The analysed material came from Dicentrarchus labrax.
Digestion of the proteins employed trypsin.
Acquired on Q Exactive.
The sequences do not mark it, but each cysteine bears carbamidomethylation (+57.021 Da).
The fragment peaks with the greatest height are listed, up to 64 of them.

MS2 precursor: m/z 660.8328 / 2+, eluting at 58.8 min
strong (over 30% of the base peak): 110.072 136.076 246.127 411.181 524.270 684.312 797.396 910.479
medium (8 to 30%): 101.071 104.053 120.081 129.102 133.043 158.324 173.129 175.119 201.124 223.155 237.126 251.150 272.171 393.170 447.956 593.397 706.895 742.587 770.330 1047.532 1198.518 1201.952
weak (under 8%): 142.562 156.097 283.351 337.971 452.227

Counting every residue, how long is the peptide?
It contains 10 residues.

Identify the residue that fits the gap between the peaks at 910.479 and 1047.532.
The residue matching the gap of 137.053 is histidine (H), residue mass 137.059.

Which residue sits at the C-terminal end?
The residue is arginine (R).

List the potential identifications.
  CLHIITMYNR (prob. 99%)

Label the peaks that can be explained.
- 104.05: immonium M
- 110.07: immonium H
- 133.04: a1
- 136.08: immonium Y
- 175.12: y1
- 223.16: int(LH-CO)
- 246.13: a2
- 251.15: int(LH)
- 393.17: b3-H2O
- 411.18: b3
- 452.23: y3
- 524.27: b4
- 684.31: y5
- 797.40: y6
- 910.48: y7
- 1047.53: y8

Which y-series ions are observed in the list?
y1, y3, y5, y6, y7 and y8.